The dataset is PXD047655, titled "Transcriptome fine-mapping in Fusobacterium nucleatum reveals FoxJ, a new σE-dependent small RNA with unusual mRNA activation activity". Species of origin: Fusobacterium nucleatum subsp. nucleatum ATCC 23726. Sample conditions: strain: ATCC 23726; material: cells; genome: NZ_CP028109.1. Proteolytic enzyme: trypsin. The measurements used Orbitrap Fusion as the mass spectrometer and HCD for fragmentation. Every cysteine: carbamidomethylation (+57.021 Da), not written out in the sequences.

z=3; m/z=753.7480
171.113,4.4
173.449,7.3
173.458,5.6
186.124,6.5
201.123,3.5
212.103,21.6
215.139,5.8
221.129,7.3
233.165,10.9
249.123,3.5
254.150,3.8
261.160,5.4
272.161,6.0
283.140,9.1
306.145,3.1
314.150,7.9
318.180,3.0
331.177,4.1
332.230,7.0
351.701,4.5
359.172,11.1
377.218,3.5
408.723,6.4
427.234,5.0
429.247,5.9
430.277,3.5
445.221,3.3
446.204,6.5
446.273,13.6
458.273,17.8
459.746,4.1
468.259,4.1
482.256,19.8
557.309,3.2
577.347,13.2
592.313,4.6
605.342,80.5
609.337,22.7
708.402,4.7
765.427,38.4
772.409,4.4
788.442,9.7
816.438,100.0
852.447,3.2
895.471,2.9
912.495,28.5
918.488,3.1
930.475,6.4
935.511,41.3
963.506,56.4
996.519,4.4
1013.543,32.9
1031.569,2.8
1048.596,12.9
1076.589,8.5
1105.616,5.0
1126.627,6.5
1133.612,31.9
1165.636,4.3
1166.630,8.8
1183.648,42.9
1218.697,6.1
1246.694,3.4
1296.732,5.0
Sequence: RSTIFPNFIGLTFGVYNGKK
ID confidence: 99%
Modified residues: none | Formula: C107H163N27O27 | Calculated mass: 2258.2212 Da | Error: +0.4 ppm | Intensity explained: 90% | Protein's organism: Fusobacterium nucleatum
Assigned peaks: int IG (171.113); int GK (186.124); int PN (212.103); int TI (215.139); b4-NH3++ (221.129); int IF-CO (233.165); int TF (249.123); int GLT-H2O (254.150); int IF (261.160); int GLT (272.161); int TFG (306.145); int FIG (318.180); y3+ (332.230); b6++ (351.701); int FPN (359.172); b7++ (408.723); y4-NH3+ (429.247); a4+ (430.277); y4+ (446.273); b4+ (458.273); b8++ (482.256); a5+ (577.347); y5-NH3+ (592.313); b5+ (605.342); y5+ (609.337); y6+ (708.402); y7+ (765.427); a7+ (788.442); b7+ (816.438); y8-NH3+ (895.471); y8+ (912.495); a8+ (935.511); b8+ (963.506); y9-NH3+ (996.519); y9+ (1013.543); a9+ (1048.596); b9+ (1076.589); a10+ (1105.616); y10+ (1126.627); b10+ (1133.612); y11-H2O+ (1165.636); y11-NH3+ (1166.630); y11+ (1183.648); a11+ (1218.697); b11+ (1246.694); y12+ (1296.732)